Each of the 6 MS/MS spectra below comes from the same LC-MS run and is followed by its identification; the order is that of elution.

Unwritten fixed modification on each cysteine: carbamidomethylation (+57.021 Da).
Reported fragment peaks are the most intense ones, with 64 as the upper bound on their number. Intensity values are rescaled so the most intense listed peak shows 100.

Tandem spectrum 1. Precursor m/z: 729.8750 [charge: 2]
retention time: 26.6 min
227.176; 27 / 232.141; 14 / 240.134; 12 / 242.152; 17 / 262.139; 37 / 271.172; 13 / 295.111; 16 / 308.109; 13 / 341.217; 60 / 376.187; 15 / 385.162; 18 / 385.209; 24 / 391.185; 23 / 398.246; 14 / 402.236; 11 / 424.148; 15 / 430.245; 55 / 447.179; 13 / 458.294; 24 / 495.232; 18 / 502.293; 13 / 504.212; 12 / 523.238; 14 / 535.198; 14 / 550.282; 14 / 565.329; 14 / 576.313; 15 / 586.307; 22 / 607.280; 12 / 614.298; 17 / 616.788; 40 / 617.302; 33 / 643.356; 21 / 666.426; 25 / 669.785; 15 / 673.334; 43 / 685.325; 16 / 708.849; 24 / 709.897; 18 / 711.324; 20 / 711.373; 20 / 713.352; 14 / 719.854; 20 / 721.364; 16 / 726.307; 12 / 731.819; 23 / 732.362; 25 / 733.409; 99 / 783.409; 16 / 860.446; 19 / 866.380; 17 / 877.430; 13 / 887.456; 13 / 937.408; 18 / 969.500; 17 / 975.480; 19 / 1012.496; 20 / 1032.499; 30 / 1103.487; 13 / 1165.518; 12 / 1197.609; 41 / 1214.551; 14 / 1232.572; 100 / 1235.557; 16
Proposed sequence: ILAEGDDRVVEDK
Match confidence: 99%
Calculated mass: 1457.7362 Da; Error: -0.5 ppm; Matched intensity: 29%
Assigned peaks:
227.176; 27 b2 / 232.141; 14 n/a / 240.134; 12 n/a / 242.152; 17 n/a / 262.139; 37 y2 / 271.172; 13 n/a / 295.111; 16 n/a / 308.109; 13 n/a / 341.217; 60 n/a / 376.187; 15 n/a / 385.162; 18 n/a / 385.209; 24 n/a / 391.185; 23 y3 / 398.246; 14 n/a / 402.236; 11 n/a / 424.148; 15 n/a / 430.245; 55 n/a / 447.179; 13 n/a / 458.294; 24 n/a / 495.232; 18 n/a / 502.293; 13 n/a / 504.212; 12 n/a / 523.238; 14 n/a / 535.198; 14 n/a / 550.282; 14 n/a / 565.329; 14 n/a / 576.313; 15 n/a / 586.307; 22 n/a / 607.280; 12 n/a / 614.298; 17 n/a / 616.788; 40 y11^2 / 617.302; 33 n/a / 643.356; 21 n/a / 666.426; 25 n/a / 669.785; 15 n/a / 673.334; 43 y12^2 / 685.325; 16 n/a / 708.849; 24 n/a / 709.897; 18 n/a / 711.324; 20 n/a / 711.373; 20 n/a / 713.352; 14 n/a / 719.854; 20 n/a / 721.364; 16 precursor-NH3^2 / 726.307; 12 n/a / 731.819; 23 n/a / 732.362; 25 n/a / 733.409; 99 n/a / 783.409; 16 n/a / 860.446; 19 y7 / 866.380; 17 n/a / 877.430; 13 n/a / 887.456; 13 n/a / 937.408; 18 n/a / 969.500; 17 b9 / 975.480; 19 y8 / 1012.496; 20 n/a / 1032.499; 30 y9 / 1103.487; 13 n/a / 1165.518; 12 n/a / 1197.609; 41 b11 / 1214.551; 14 y11-H2O / 1232.572; 100 y11 / 1235.557; 16 n/a

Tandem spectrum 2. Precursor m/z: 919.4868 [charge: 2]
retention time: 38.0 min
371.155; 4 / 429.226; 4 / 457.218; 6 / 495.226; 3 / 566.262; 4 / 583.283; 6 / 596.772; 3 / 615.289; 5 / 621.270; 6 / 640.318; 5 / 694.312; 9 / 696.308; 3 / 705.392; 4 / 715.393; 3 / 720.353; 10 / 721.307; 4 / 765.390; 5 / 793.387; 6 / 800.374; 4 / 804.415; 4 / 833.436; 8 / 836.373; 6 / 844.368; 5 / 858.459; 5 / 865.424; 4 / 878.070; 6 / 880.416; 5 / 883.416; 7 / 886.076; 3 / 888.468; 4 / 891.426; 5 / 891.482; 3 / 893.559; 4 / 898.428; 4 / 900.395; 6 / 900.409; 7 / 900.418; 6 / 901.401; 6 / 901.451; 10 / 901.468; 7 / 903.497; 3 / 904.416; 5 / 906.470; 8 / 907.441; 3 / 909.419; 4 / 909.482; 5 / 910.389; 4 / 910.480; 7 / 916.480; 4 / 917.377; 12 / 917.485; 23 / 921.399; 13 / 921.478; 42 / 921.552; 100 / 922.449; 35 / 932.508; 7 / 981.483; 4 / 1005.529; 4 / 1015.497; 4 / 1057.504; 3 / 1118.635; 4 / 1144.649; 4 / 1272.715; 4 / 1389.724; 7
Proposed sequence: AVEEHQVLVIVGDTGSGK
Match confidence: 90%
Calculated mass: 1836.9581 Da; Error: +0.5 ppm; Matched intensity: 18%
Assigned peaks:
371.155; 4 n/a / 429.226; 4 n/a / 457.218; 6 n/a / 495.226; 3 n/a / 566.262; 4 b5 / 583.283; 6 n/a / 596.772; 3 n/a / 615.289; 5 n/a / 621.270; 6 n/a / 640.318; 5 n/a / 694.312; 9 b6 / 696.308; 3 n/a / 705.392; 4 y14^2 / 715.393; 3 n/a / 720.353; 10 y8 / 721.307; 4 n/a / 765.390; 5 b15-H2O^2 / 793.387; 6 b7 / 800.374; 4 n/a / 804.415; 4 n/a / 833.436; 8 y9 / 836.373; 6 n/a / 844.368; 5 n/a / 858.459; 5 n/a / 865.424; 4 n/a / 878.070; 6 n/a / 880.416; 5 n/a / 883.416; 7 n/a / 886.076; 3 n/a / 888.468; 4 b8-H2O / 891.426; 5 n/a / 891.482; 3 n/a / 893.559; 4 n/a / 898.428; 4 n/a / 900.395; 6 n/a / 900.409; 7 n/a / 900.418; 6 n/a / 901.401; 6 n/a / 901.451; 10 n/a / 901.468; 7 n/a / 903.497; 3 n/a / 904.416; 5 n/a / 906.470; 8 b8 / 907.441; 3 n/a / 909.419; 4 n/a / 909.482; 5 n/a / 910.389; 4 n/a / 910.480; 7 precursor-H2O^2 / 916.480; 4 n/a / 917.377; 12 n/a / 917.485; 23 n/a / 921.399; 13 n/a / 921.478; 42 n/a / 921.552; 100 n/a / 922.449; 35 n/a / 932.508; 7 y10 / 981.483; 4 n/a / 1005.529; 4 b9 / 1015.497; 4 n/a / 1057.504; 3 n/a / 1118.635; 4 b10 / 1144.649; 4 y12 / 1272.715; 4 y13 / 1389.724; 7 b13

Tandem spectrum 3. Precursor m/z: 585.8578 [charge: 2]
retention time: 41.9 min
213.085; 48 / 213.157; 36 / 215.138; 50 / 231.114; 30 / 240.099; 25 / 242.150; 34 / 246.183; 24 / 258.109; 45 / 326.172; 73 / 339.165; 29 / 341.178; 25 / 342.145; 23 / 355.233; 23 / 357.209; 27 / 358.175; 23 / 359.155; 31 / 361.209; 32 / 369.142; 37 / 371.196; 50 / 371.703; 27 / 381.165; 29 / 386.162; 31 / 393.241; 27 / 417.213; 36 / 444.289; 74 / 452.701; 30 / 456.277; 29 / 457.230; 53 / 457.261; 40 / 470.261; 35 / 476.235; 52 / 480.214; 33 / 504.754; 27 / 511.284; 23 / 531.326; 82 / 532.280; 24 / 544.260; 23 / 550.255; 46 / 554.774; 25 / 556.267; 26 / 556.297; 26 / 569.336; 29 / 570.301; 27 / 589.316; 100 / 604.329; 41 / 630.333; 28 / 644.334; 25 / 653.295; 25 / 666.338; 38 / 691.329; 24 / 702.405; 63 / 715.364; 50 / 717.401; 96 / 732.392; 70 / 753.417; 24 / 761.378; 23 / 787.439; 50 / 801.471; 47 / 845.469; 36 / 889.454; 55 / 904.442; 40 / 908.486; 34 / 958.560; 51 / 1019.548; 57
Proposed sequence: VLLIQEQLSK
Match confidence: 90%
Calculated mass: 1169.7020 Da; Error: -0.8 ppm; Matched intensity: 11%
Assigned peaks:
213.085; 48 n/a / 213.157; 36 b2 / 215.138; 50 n/a / 231.114; 30 n/a / 240.099; 25 n/a / 242.150; 34 n/a / 246.183; 24 n/a / 258.109; 45 n/a / 326.172; 73 n/a / 339.165; 29 n/a / 341.178; 25 n/a / 342.145; 23 n/a / 355.233; 23 n/a / 357.209; 27 n/a / 358.175; 23 n/a / 359.155; 31 n/a / 361.209; 32 n/a / 369.142; 37 n/a / 371.196; 50 n/a / 371.703; 27 n/a / 381.165; 29 n/a / 386.162; 31 n/a / 393.241; 27 n/a / 417.213; 36 n/a / 444.289; 74 n/a / 452.701; 30 n/a / 456.277; 29 n/a / 457.230; 53 n/a / 457.261; 40 n/a / 470.261; 35 n/a / 476.235; 52 n/a / 480.214; 33 n/a / 504.754; 27 n/a / 511.284; 23 n/a / 531.326; 82 n/a / 532.280; 24 n/a / 544.260; 23 n/a / 550.255; 46 n/a / 554.774; 25 n/a / 556.267; 26 n/a / 556.297; 26 n/a / 569.336; 29 n/a / 570.301; 27 n/a / 589.316; 100 n/a / 604.329; 41 y5 / 630.333; 28 n/a / 644.334; 25 n/a / 653.295; 25 n/a / 666.338; 38 n/a / 691.329; 24 n/a / 702.405; 63 n/a / 715.364; 50 y6-NH3 / 717.401; 96 n/a / 732.392; 70 y6 / 753.417; 24 n/a / 761.378; 23 n/a / 787.439; 50 n/a / 801.471; 47 n/a / 845.469; 36 y7 / 889.454; 55 n/a / 904.442; 40 n/a / 908.486; 34 n/a / 958.560; 51 y8 / 1019.548; 57 n/a

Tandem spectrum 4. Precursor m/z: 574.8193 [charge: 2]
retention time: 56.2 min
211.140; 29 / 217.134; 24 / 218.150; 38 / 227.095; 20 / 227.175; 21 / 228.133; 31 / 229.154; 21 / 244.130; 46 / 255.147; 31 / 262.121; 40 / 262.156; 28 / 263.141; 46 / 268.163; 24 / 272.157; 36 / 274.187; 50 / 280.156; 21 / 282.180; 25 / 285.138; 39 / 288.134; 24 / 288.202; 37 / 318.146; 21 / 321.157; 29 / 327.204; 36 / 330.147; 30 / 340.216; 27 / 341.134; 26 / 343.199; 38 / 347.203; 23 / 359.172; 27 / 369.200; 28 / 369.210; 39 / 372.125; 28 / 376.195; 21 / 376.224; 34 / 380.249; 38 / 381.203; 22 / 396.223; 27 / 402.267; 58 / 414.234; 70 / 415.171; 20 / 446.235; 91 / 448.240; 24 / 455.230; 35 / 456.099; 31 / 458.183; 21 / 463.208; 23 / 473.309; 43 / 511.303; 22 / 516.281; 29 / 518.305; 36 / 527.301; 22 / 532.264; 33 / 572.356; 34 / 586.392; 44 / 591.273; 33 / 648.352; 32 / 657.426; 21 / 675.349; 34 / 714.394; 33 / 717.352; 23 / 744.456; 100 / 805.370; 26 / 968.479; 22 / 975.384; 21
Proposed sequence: DAAFSALAAIAK
Match confidence: 90%
Calculated mass: 1147.6237 Da; Error: +0.3 ppm; Matched intensity: 14%
Assigned peaks:
211.140; 29 n/a / 217.134; 24 n/a / 218.150; 38 y2 / 227.095; 20 n/a / 227.175; 21 n/a / 228.133; 31 n/a / 229.154; 21 n/a / 244.130; 46 n/a / 255.147; 31 n/a / 262.121; 40 n/a / 262.156; 28 n/a / 263.141; 46 n/a / 268.163; 24 n/a / 272.157; 36 n/a / 274.187; 50 n/a / 280.156; 21 n/a / 282.180; 25 n/a / 285.138; 39 n/a / 288.134; 24 n/a / 288.202; 37 n/a / 318.146; 21 n/a / 321.157; 29 n/a / 327.204; 36 n/a / 330.147; 30 n/a / 340.216; 27 n/a / 341.134; 26 n/a / 343.199; 38 n/a / 347.203; 23 n/a / 359.172; 27 n/a / 369.200; 28 n/a / 369.210; 39 n/a / 372.125; 28 n/a / 376.195; 21 n/a / 376.224; 34 n/a / 380.249; 38 n/a / 381.203; 22 n/a / 396.223; 27 n/a / 402.267; 58 y4 / 414.234; 70 n/a / 415.171; 20 n/a / 446.235; 91 n/a / 448.240; 24 n/a / 455.230; 35 n/a / 456.099; 31 n/a / 458.183; 21 n/a / 463.208; 23 n/a / 473.309; 43 y5 / 511.303; 22 n/a / 516.281; 29 n/a / 518.305; 36 n/a / 527.301; 22 n/a / 532.264; 33 n/a / 572.356; 34 n/a / 586.392; 44 y6 / 591.273; 33 n/a / 648.352; 32 n/a / 657.426; 21 y7 / 675.349; 34 n/a / 714.394; 33 n/a / 717.352; 23 n/a / 744.456; 100 y8 / 805.370; 26 n/a / 968.479; 22 n/a / 975.384; 21 n/a

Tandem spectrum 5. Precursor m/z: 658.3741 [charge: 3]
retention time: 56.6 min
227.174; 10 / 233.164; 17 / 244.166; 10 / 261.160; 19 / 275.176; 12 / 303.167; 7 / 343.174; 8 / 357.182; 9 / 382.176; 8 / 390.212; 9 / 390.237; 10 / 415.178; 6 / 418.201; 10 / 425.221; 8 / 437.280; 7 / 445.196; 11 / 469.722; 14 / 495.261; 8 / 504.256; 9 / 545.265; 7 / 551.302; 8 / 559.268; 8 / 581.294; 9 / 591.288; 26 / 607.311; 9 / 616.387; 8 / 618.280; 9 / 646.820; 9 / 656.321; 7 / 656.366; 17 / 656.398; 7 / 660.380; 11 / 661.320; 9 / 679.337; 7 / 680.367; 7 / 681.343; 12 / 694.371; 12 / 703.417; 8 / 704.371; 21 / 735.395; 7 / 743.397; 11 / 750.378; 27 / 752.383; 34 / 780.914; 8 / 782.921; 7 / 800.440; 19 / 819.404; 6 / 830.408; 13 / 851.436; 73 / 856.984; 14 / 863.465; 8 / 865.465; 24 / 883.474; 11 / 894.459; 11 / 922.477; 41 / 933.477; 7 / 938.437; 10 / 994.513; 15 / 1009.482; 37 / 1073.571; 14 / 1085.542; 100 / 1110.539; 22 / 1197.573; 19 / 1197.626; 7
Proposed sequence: FLILQGEVEQISLMKPK
Match confidence: 90%
Calculated mass: 1972.1067 Da; Error: -3.2 ppm; Matched intensity: 11%
Assigned peaks:
227.174; 10 n/a / 233.164; 17 a2 / 244.166; 10 y2 / 261.160; 19 b2 / 275.176; 12 n/a / 303.167; 7 n/a / 343.174; 8 n/a / 357.182; 9 n/a / 382.176; 8 n/a / 390.212; 9 n/a / 390.237; 10 n/a / 415.178; 6 n/a / 418.201; 10 n/a / 425.221; 8 n/a / 437.280; 7 n/a / 445.196; 11 n/a / 469.722; 14 n/a / 495.261; 8 n/a / 504.256; 9 n/a / 545.265; 7 n/a / 551.302; 8 n/a / 559.268; 8 n/a / 581.294; 9 n/a / 591.288; 26 n/a / 607.311; 9 n/a / 616.387; 8 y5 / 618.280; 9 n/a / 646.820; 9 n/a / 656.321; 7 n/a / 656.366; 17 n/a / 656.398; 7 n/a / 660.380; 11 n/a / 661.320; 9 n/a / 679.337; 7 n/a / 680.367; 7 n/a / 681.343; 12 n/a / 694.371; 12 n/a / 703.417; 8 y6 / 704.371; 21 n/a / 735.395; 7 y13-NH3^2 / 743.397; 11 n/a / 750.378; 27 n/a / 752.383; 34 n/a / 780.914; 8 n/a / 782.921; 7 n/a / 800.440; 19 y14^2 / 819.404; 6 n/a / 830.408; 13 n/a / 851.436; 73 n/a / 856.984; 14 y15^2 / 863.465; 8 n/a / 865.465; 24 n/a / 883.474; 11 n/a / 894.459; 11 n/a / 922.477; 41 n/a / 933.477; 7 n/a / 938.437; 10 n/a / 994.513; 15 n/a / 1009.482; 37 n/a / 1073.571; 14 n/a / 1085.542; 100 n/a / 1110.539; 22 n/a / 1197.573; 19 n/a / 1197.626; 7 n/a

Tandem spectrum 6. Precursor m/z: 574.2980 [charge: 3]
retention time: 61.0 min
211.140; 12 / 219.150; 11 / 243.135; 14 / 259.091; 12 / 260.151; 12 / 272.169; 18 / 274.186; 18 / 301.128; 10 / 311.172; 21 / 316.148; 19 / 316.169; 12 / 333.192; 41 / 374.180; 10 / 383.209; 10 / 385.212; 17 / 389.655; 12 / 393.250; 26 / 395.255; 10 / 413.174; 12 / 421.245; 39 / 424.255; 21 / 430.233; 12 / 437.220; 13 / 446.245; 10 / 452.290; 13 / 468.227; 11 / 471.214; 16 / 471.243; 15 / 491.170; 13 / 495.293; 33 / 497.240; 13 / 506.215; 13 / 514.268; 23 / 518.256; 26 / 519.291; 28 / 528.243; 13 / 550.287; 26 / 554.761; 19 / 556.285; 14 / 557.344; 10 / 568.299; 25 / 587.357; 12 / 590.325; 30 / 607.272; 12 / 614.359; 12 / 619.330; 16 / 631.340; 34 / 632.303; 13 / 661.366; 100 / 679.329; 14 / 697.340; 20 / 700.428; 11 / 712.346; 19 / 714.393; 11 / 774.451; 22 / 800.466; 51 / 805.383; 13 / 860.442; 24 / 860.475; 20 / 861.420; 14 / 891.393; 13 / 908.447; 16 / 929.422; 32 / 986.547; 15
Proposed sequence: EPLVEEYSIAASVWK
Match confidence: 99%
Calculated mass: 1719.8720 Da; Error: +0.1 ppm; Matched intensity: 34%
Assigned peaks:
211.140; 12 n/a / 219.150; 11 n/a / 243.135; 14 n/a / 259.091; 12 n/a / 260.151; 12 y4^2 / 272.169; 18 n/a / 274.186; 18 n/a / 301.128; 10 n/a / 311.172; 21 n/a / 316.148; 19 n/a / 316.169; 12 y2-NH3 / 333.192; 41 y2 / 374.180; 10 n/a / 383.209; 10 n/a / 385.212; 17 n/a / 389.655; 12 n/a / 393.250; 26 n/a / 395.255; 10 n/a / 413.174; 12 n/a / 421.245; 39 b4-H2O / 424.255; 21 n/a / 430.233; 12 n/a / 437.220; 13 n/a / 446.245; 10 n/a / 452.290; 13 n/a / 468.227; 11 n/a / 471.214; 16 n/a / 471.243; 15 int LVEE / 491.170; 13 n/a / 495.293; 33 n/a / 497.240; 13 n/a / 506.215; 13 n/a / 514.268; 23 n/a / 518.256; 26 n/a / 519.291; 28 y4 / 528.243; 13 n/a / 550.287; 26 b5-H2O / 554.761; 19 n/a / 556.285; 14 n/a / 557.344; 10 n/a / 568.299; 25 b5 / 587.357; 12 n/a / 590.325; 30 y5 / 607.272; 12 n/a / 614.359; 12 n/a / 619.330; 16 n/a / 631.340; 34 n/a / 632.303; 13 n/a / 661.366; 100 y6 / 679.329; 14 b6-H2O / 697.340; 20 b6 / 700.428; 11 n/a / 712.346; 19 n/a / 714.393; 11 n/a / 774.451; 22 y7 / 800.466; 51 n/a / 805.383; 13 n/a / 860.442; 24 n/a / 860.475; 20 n/a / 861.420; 14 n/a / 891.393; 13 n/a / 908.447; 16 n/a / 929.422; 32 b8-H2O / 986.547; 15 n/a

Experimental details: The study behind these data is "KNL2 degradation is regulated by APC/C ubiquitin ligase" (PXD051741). Source species: Arabidopsis thaliana. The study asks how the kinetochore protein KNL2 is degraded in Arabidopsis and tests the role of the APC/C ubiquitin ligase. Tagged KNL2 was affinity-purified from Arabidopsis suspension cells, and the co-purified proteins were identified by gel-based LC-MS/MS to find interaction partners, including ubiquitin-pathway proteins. GS-tagged KNL2 was affinity-purified on IgG magnetic beads from PSB-D cell extracts, separated by SDS-PAGE, and the gel lanes were sliced and digested in-gel with trypsin. Peptides were run on a C18 nanoLC coupled to a maXis plus UHR-QTOF with DDA and CID. Sample conditions: extract: IgG bead affinity purification, in-gel tryptic digest. Digest: trypsin. These spectra were measured on maXis.